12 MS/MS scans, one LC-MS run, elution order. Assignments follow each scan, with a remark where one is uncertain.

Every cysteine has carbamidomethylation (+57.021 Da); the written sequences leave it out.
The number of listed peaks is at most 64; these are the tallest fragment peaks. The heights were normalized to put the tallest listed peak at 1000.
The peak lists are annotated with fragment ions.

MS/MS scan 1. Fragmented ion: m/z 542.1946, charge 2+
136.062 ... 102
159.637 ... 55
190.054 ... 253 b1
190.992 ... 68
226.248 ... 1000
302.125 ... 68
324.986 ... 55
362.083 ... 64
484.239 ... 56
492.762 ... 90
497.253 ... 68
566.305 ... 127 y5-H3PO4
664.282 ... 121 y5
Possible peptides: {"(ac)-M(ox)DDPQS(ph)PR": 0.90}

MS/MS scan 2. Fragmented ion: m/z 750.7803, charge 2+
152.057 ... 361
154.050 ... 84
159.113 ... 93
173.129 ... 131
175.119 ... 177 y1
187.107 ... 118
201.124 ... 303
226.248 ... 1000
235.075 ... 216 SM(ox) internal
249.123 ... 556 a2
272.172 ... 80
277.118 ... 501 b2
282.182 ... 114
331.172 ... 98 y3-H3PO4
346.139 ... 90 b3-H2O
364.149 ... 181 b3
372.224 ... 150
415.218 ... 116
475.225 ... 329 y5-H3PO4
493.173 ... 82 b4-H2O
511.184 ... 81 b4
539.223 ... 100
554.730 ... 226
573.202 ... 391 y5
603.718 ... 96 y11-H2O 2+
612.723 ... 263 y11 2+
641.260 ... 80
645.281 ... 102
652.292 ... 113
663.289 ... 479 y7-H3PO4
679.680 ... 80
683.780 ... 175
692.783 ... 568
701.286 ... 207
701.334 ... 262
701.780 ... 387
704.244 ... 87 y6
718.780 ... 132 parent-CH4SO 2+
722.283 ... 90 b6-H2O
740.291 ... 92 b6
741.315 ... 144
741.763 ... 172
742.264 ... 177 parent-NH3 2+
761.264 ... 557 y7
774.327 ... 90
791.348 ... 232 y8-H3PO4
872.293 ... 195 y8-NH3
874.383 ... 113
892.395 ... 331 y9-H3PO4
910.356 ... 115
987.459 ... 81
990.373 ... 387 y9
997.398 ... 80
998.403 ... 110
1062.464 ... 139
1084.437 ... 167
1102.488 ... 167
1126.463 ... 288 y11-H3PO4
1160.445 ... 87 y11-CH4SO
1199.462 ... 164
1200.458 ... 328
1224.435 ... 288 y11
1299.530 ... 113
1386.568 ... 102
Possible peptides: {"FESM(ox)TQGMGSSS(ph)R": 0.55, "FESM(ox)TQGMGSS(ph)SR": 0.40}

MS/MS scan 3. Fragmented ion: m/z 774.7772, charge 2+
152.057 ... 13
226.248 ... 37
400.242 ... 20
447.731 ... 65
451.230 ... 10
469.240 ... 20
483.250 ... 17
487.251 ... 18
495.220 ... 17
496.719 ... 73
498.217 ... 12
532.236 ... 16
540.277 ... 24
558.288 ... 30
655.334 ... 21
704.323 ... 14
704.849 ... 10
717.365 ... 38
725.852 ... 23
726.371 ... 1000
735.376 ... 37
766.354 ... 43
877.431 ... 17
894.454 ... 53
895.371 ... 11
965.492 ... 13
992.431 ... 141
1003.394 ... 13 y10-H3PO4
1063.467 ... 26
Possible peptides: {"ENGFNS(ph)DGDGDDVK": 0.60, "other": 0.40}

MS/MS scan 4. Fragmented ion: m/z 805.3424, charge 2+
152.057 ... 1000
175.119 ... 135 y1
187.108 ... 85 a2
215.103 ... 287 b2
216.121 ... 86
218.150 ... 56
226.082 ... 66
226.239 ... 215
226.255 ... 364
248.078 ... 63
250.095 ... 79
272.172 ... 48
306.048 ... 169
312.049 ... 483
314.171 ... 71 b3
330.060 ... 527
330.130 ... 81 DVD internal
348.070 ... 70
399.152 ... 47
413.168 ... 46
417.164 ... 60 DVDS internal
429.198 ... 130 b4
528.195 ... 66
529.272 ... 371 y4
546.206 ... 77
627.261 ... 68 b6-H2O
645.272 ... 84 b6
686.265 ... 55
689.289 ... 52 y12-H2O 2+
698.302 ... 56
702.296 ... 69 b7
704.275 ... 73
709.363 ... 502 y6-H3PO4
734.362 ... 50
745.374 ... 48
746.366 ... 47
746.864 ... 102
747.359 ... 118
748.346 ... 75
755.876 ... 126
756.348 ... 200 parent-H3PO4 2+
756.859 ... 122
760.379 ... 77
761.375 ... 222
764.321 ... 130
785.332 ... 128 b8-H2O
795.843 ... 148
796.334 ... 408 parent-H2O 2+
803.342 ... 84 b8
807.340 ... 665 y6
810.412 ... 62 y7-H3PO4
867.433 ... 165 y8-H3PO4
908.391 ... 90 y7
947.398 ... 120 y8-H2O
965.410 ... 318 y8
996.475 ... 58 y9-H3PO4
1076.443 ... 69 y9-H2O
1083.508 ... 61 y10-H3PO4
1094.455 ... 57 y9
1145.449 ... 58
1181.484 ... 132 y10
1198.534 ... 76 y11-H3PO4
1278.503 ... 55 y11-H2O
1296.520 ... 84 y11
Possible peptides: {"VDVDSEGTPT(ph)PQER": 0.99}

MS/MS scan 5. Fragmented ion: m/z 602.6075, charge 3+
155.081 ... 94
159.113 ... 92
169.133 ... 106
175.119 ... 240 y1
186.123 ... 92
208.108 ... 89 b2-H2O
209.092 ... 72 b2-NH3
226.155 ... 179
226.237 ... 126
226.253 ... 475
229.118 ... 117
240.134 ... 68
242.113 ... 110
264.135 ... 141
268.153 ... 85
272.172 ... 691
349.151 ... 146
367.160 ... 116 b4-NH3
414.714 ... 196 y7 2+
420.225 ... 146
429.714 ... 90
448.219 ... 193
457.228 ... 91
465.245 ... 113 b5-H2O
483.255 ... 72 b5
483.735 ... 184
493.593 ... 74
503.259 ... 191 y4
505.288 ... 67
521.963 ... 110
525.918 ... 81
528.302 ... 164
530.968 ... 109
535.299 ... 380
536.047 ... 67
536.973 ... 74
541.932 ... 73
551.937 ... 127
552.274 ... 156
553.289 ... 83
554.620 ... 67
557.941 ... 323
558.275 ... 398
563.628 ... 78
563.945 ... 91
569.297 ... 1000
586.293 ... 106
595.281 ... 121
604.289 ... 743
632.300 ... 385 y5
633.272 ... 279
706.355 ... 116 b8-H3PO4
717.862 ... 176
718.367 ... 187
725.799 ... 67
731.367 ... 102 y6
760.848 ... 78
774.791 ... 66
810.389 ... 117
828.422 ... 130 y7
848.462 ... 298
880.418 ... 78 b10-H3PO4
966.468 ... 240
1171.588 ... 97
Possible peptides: {"QPASVPGS(ph)SSPVENVDR": 0.65, "QPASVPGSSS(ph)PVENVDR": 0.10, "QPASVPGSS(ph)SPVENVDR": 0.10, "other": 0.15}

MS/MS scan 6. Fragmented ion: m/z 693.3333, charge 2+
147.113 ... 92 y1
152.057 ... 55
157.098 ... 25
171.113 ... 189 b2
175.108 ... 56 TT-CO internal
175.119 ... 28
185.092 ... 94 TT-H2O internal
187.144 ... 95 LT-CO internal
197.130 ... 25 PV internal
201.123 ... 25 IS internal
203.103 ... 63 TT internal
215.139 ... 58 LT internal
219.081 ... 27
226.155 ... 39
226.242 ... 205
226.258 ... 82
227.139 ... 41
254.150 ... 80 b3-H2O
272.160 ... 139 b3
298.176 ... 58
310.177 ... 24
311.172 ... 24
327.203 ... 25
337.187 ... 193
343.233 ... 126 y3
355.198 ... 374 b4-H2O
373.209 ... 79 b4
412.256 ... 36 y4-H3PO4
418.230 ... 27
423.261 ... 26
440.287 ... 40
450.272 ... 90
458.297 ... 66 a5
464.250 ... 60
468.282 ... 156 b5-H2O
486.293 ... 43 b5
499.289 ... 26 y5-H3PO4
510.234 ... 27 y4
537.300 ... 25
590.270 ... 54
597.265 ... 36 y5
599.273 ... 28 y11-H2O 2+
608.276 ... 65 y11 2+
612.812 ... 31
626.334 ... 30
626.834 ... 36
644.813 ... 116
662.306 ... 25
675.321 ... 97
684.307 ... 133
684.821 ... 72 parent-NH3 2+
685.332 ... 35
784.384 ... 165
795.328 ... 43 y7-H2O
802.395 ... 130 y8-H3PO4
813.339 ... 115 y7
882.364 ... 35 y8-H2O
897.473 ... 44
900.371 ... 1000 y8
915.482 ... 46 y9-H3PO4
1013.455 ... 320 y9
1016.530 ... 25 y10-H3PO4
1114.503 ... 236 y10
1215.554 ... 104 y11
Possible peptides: {"GLTTISESSS(ph)PVK": 0.98}

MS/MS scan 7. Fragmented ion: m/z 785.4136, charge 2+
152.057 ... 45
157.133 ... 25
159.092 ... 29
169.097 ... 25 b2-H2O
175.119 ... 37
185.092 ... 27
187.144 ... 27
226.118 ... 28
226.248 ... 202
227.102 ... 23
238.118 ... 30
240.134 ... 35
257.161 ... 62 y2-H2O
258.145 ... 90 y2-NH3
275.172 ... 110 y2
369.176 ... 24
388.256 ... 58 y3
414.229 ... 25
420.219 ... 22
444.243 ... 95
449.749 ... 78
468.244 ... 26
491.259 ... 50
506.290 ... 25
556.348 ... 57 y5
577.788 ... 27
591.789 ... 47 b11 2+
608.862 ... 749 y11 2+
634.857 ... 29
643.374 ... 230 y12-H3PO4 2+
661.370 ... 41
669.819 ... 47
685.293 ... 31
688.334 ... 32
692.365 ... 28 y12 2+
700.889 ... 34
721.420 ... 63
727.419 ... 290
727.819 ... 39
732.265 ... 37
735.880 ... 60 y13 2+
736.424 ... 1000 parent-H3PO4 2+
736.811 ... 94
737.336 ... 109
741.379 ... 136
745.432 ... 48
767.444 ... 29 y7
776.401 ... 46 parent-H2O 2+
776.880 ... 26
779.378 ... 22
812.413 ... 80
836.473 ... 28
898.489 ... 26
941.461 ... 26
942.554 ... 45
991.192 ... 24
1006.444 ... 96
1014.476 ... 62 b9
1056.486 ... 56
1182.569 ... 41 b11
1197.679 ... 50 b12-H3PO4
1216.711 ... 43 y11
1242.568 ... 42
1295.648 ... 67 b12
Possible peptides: {"VSS(ph)PPRVPNPAIQK": 0.99}

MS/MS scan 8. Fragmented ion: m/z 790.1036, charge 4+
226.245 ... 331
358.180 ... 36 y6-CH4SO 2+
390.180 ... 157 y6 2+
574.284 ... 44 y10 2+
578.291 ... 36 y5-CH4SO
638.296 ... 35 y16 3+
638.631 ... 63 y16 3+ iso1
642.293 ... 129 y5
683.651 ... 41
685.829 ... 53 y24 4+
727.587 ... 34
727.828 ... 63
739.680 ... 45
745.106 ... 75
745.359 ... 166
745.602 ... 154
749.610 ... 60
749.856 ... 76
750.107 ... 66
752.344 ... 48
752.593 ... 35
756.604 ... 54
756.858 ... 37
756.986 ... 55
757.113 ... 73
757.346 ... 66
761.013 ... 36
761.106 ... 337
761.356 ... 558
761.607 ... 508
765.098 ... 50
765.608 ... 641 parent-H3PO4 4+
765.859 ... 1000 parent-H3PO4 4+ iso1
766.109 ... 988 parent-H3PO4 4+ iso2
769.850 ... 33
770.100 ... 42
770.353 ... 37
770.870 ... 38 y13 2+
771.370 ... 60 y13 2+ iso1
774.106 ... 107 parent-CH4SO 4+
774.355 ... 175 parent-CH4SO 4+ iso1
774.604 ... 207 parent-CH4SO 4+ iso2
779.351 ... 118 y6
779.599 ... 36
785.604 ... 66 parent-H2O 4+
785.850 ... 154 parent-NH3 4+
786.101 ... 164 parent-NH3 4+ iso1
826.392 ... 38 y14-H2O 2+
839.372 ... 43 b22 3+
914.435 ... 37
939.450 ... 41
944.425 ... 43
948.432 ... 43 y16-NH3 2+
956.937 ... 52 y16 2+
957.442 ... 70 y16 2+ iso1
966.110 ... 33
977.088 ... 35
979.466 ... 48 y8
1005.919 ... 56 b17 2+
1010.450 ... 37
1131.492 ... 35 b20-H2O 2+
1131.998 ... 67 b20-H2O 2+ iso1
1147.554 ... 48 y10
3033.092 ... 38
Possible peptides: {"YS(ph)SLRAPSSSEGWEHQQPATVHGYQM(ox)K": 0.15, "YSSLRAPSS(ph)SEGWEHQQPATVHGYQM(ox)K": 0.10, "YSSLRAPS(ph)SSEGWEHQQPATVHGYQM(ox)K": 0.10, "YSS(ph)LRAPSSSEGWEHQQPATVHGYQM(ox)K": 0.10, "other": 0.55}

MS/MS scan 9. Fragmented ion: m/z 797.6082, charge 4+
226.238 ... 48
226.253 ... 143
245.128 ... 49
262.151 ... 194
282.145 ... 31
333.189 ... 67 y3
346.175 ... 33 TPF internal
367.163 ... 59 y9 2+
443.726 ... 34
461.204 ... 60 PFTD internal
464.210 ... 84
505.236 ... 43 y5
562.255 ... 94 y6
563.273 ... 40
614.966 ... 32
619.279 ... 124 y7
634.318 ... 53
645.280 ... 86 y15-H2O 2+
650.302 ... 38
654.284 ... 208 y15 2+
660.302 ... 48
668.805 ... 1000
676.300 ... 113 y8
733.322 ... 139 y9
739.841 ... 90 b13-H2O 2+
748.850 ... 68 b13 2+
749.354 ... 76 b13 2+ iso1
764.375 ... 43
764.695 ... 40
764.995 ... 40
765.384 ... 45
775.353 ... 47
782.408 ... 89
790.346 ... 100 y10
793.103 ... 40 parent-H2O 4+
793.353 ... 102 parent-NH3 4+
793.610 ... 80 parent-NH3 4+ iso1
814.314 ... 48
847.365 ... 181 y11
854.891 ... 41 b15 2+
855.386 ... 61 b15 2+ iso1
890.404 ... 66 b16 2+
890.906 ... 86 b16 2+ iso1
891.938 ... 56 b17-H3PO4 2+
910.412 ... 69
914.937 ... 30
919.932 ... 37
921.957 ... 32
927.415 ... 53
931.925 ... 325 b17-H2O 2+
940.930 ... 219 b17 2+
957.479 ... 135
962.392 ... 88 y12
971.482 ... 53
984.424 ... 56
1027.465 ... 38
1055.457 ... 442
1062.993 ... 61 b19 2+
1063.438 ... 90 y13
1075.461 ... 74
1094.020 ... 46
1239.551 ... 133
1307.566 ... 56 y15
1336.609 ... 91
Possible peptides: {"KVNDQYGRS(ph)PASLPDATPFTDGGGGGGGDTGR": 0.50, "KVNDQYGRSPAS(ph)LPDATPFTDGGGGGGGDTGR": 0.30, "KVNDQY(ph)GRSPASLPDATPFTDGGGGGGGDTGR": 0.05}

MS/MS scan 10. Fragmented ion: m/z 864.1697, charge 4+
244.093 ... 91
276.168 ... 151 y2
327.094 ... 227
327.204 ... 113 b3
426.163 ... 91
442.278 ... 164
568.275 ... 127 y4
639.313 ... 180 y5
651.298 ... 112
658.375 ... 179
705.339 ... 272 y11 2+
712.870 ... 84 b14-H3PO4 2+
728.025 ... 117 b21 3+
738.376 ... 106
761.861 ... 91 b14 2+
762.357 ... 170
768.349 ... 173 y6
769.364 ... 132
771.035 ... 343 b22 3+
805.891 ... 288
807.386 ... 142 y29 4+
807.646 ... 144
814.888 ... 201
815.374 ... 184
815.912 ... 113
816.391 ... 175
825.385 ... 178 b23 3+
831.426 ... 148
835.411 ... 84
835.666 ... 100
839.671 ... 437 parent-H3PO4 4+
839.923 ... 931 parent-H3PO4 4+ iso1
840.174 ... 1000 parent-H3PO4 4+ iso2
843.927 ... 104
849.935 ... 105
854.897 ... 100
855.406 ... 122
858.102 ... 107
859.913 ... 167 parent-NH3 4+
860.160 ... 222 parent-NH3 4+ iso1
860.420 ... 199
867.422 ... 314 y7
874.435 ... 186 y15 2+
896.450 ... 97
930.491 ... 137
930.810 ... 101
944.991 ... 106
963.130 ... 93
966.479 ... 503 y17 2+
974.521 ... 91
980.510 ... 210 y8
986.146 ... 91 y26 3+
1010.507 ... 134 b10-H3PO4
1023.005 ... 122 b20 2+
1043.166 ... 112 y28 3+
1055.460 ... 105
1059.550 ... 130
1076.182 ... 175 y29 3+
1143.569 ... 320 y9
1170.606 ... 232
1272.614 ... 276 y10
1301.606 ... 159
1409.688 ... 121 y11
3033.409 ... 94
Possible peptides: {"VQVGNS(ph)GRETQTGKPSPAAVHEYLVEAYETR": 0.55, "VQVGNSGRET(ph)QTGKPSPAAVHEYLVEAYETR": 0.25, "VQVGNSGRETQT(ph)GKPSPAAVHEYLVEAYETR": 0.15}

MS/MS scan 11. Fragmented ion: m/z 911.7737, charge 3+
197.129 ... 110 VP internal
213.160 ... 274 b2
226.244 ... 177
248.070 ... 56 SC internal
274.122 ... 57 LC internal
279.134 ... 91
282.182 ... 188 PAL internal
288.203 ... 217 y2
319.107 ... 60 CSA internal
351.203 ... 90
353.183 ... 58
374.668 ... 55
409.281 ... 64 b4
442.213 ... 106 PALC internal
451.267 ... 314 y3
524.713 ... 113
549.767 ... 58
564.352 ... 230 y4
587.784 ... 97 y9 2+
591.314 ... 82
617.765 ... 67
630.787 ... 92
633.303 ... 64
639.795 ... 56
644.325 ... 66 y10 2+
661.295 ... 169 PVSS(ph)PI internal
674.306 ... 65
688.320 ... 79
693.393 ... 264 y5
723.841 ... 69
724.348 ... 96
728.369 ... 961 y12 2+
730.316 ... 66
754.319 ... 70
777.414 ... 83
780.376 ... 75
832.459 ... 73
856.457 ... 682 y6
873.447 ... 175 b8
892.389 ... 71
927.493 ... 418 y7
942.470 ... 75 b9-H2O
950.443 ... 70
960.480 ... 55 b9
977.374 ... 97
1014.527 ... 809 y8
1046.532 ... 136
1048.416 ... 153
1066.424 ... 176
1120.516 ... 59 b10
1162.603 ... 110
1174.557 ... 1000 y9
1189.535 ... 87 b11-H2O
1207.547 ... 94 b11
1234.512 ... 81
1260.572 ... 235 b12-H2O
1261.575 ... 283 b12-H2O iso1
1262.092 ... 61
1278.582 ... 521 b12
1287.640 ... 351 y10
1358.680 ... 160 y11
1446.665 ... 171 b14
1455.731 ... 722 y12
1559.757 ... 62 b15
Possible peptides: {"IVPVSS(ph)PISCSAPALCSAYELYLR": 0.75, "IVPVS(ph)SPISCSAPALCSAYELYLR": 0.20}

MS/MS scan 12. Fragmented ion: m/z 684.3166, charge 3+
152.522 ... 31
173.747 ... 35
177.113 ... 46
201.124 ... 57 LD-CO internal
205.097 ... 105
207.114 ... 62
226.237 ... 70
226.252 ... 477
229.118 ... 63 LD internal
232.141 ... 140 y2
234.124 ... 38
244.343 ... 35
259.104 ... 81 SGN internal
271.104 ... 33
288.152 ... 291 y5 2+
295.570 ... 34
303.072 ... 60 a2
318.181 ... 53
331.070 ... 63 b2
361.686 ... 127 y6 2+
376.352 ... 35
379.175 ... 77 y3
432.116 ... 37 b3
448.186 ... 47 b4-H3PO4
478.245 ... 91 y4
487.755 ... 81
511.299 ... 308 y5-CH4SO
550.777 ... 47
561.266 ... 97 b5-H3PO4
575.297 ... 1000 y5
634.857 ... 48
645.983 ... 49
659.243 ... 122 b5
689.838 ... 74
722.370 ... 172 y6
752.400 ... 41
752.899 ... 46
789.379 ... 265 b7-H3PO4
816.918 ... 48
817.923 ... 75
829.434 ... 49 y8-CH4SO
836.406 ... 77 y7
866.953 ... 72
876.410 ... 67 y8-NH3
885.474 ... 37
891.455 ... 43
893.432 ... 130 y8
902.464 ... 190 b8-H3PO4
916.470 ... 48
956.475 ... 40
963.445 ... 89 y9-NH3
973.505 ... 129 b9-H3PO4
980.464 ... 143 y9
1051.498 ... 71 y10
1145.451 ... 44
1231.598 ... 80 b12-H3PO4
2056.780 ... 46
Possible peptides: {"S(ph)YTNLLDLASGNFPVM(ox)GR": 0.95}

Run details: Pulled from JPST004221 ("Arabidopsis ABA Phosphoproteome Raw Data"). Sampled organism(s): Arabidopsis thaliana. The study tracks how the Arabidopsis phosphoproteome responds to abscisic acid over time in shoots and roots. Two-week-old wild-type Col-0 seedlings were treated with 50 µM ABA for 0, 15, 30 and 90 min, with three independent biological replicates per condition. Sample details: strain: Col-0; genotype: wild type; material: shoot; treatment: abscisic acid (ABA); dose: 50 µM; time: 90 min; extract: phosphopeptide enrichment (HAMMOC). Proteins were digested with trypsin. For these measurements the instrument was Q Exactive and fragmentation was done by HCD.